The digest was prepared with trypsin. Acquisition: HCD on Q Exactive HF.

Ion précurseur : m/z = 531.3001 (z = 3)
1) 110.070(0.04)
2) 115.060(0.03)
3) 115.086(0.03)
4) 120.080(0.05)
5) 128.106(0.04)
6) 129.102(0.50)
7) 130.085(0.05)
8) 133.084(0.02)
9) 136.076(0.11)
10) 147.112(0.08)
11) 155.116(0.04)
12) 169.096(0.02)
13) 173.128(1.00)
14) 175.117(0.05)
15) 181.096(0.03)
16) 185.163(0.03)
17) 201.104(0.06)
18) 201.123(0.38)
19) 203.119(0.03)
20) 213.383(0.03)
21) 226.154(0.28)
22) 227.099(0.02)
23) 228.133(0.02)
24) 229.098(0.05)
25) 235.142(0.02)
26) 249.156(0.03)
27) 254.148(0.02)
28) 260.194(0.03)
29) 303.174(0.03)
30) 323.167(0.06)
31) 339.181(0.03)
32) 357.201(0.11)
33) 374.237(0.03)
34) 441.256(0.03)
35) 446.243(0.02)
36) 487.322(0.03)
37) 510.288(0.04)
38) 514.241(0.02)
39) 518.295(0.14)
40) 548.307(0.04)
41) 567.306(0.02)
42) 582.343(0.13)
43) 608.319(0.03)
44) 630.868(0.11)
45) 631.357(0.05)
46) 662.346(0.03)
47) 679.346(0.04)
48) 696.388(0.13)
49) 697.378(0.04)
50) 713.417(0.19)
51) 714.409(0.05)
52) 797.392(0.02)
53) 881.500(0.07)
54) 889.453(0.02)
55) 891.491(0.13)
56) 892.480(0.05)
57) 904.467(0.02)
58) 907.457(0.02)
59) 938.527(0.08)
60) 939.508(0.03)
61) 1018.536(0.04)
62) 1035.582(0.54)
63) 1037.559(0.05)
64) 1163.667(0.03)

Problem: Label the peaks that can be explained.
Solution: 147.112: y1, 260.194: y2, 374.237: y3, 487.322: y4, 713.417: y6, 881.500: y8, 441.256: y8^2, 938.527: y9, 1035.582: y10, 518.295: y10^2, 1163.667: y11, 582.343: y11^2, 630.868: y12^2, 696.388: y13^2, 201.123: b2, 129.102: y1-18, 130.085: y1-17, 173.128: a2, 169.096: internal PA, 201.104: internal MP-28, 226.154: internal PK, 228.133: internal IN, 229.098: internal MP

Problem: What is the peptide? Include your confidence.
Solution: TVMPKPGPAPEINLK
Match probability: 0.99
Not ruled out: none found

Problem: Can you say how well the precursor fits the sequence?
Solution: Calculated m/z 531.3007 implies an error of -1.2 ppm.

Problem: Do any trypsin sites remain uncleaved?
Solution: None present.

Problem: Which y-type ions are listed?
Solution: y1, y2, y3, y4, y6, y8, y9, y10, y11, y12 and y13.

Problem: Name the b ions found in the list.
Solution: b2.